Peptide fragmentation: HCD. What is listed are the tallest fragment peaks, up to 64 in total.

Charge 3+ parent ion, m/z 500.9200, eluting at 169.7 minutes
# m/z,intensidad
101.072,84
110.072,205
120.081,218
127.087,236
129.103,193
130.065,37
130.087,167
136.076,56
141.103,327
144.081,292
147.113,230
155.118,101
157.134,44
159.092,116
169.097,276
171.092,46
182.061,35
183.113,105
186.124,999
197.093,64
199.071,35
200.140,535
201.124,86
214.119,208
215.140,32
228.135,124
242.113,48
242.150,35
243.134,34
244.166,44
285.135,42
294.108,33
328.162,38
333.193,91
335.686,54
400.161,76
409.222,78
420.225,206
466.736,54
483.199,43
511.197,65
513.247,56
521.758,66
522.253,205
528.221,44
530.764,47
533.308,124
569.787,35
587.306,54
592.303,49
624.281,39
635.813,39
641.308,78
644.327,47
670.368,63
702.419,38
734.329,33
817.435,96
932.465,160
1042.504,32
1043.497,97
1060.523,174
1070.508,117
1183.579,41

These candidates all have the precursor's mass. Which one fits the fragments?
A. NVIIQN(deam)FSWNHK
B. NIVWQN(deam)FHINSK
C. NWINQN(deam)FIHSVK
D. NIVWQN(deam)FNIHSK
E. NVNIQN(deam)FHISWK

Answer: E, NVNIQN(deam)FHISWK.

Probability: 90%
Identified fragments:
186.12 a2
200.14 int NI-CO
147.11 y1
120.08 immonium F
214.12 b2
420.23 y3
522.25 y8-NH3++
110.07 immonium H
129.10 y1-H2O
1060.52 y8
130.09 y1-NH3
932.47 y7
533.31 y4
228.14 int NI
159.09 immonium W
183.11 int IS-H2O
1043.50 y8-NH3
817.44 y6
333.19 y2
201.12 int IS
101.07 immonium Q
409.22 y6++
400.16 int N(deam)FH
521.76 y8-H2O++
197.09 b2-NH3
670.37 y5
513.25 int N(deam)FHI
335.69 y5++
466.74 y7++
587.31 y9++
644.33 y10++
530.76 y8++
528.22 int QN(deam)FH
285.14 int FH
635.81 y10-NH3++
328.16 b3
242.15 int IQ
1042.50 y8-H2O